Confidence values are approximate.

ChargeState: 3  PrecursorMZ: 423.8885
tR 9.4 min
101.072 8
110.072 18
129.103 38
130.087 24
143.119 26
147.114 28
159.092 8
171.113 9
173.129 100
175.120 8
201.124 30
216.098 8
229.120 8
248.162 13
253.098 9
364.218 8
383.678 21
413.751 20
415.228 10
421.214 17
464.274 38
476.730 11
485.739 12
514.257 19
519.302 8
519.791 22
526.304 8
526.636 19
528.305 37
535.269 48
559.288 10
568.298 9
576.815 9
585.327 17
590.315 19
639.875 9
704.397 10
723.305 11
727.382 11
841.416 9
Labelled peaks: 147.114: y1 +K, 248.162: y2 +T, 590.315: y6, 727.382: y7 +H, 841.416: y8 +N, 421.214: y8^2+, 485.739: y9^2+ +E, 535.269: y10^2+ +V, 201.124: b2 +SL, 129.103: y1-18, 130.087: y1-17, 476.730: y9-18^2+, 173.129: a2, 229.120: int(VE), 110.072: H immonium
Candidate sequences: {"SLVENHGGEVTK": 0.99}
Mods: none
Molecular formula: C53H88N16O20
Precursor mass error: +6.0 ppm
Matched intensity: 52%
Backbone bonds with an ion: 7 of 11
Protein: Small ribosomal subunit protein bS6 (rpsF, A0A1M6D3X8)
Measured neutral mass: 1268.644 Da
Residues whose order the peaks leave open: S1-L2, G7-V10

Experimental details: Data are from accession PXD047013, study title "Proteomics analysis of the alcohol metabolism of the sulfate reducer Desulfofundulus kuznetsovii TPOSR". Sample source (organism): Desulfofundulus sp. TPOSR. Conditions of this sample: strain: TPOSR (DSM 110707); genome: GCF_011393055.1; material: cells; treatment: methanol (20 mM) as electron donor; time: mid-exponential phase. The protein sample was treated with trypsin for digestion. Mass spectrometer Orbitrap Exploris 480, fragmentation HCD.